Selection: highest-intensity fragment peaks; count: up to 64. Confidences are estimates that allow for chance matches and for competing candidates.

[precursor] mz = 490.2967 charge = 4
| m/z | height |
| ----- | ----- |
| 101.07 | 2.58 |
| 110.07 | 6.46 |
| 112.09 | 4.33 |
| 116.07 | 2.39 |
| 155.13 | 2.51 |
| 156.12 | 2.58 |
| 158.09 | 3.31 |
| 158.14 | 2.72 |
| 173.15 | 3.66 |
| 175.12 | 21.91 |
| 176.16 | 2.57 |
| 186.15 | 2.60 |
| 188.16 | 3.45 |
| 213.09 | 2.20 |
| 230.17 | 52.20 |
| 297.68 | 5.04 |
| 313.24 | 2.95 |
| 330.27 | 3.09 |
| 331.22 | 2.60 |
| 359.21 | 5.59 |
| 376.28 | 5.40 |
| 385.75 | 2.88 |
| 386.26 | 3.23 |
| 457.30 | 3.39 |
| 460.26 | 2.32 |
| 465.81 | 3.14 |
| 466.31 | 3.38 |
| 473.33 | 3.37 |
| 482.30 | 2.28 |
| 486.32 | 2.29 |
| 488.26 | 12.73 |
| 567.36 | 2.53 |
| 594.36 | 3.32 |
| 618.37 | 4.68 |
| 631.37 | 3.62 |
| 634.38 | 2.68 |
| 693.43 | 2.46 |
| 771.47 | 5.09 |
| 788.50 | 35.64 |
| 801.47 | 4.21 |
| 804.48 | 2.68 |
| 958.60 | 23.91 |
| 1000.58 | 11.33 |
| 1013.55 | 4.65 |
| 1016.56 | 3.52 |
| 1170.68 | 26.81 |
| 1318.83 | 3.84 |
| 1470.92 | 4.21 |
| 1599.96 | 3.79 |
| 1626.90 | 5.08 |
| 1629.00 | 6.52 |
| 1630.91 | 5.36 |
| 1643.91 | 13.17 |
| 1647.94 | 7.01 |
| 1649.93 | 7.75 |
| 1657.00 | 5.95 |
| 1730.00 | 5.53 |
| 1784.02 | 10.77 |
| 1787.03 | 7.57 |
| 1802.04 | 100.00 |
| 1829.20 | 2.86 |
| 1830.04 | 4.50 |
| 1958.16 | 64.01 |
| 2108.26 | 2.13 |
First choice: (+229.16)-EELK(+229.16)PDQK(+229.16)QR
Assignment confidence: high
Precursor error: +0.6 ppm; Protein's organism: Homo sapiens; Measured neutral mass: 1957.158 Da; Residues the ladder does not order: L3-K4, P5-D6, Q7-Q9
Marked peaks: 1958.16 = precursor, 230.17 = whole tag, 788.50 = y4, 1170.68 = b6, 958.60 = b4, 175.12 = y1, 488.26 = b2, 1000.58 = y6, 359.21 = b1, 771.47 = y4-NH3, 112.09 = Imm-R-NH3, 1470.92 = y8, 1599.96 = y9, 158.09 = y1-NH3, 331.22 = a1, 101.07 = Imm-Q, 460.26 = a2

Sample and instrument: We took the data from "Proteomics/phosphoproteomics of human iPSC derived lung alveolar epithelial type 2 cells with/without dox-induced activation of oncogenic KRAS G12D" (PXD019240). The sample was prepared from Homo sapiens. Sample details: strain: iPSC line with NKX2-1 GFP and SFTPC tdTomato reporters; material: iPSC-derived alveolar epithelial type 2 cells; genotype: doxycycline-inducible KRAS G12D in AAVS1; extract: whole proteome; tmt mix: doxycycline vs vehicle. Enzyme: trypsin. Which instrument? Q Exactive HF-X. Fragment m/z values are singly charged equivalents where a charge could be assigned, and as recorded otherwise.